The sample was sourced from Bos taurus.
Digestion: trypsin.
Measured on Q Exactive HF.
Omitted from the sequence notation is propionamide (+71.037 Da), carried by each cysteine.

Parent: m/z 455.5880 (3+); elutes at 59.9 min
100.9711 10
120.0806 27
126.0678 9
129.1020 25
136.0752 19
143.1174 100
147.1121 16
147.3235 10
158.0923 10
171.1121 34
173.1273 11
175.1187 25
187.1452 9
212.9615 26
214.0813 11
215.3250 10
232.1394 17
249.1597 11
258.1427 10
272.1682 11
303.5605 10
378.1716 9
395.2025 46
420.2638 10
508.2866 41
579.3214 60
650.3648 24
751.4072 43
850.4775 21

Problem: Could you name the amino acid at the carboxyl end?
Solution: The residue is arginine (R).

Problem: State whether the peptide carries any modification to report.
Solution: No reportable modification.

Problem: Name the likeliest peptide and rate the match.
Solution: GLSSGLVTAALYGR, near certain

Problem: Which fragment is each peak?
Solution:
175.1187  y1
232.1394  y2
395.2025  y3
508.2866  y4
579.3214  y5
650.3648  y6
751.4072  y7
850.4775  y8
171.1121  b2
258.1427  b3
158.0923  y1-NH3
378.1716  y3-NH3
143.1174  a2
136.0752  Y immonium

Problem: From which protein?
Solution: Biotinidase (BTD, A6QQ07), residues 507 to 520.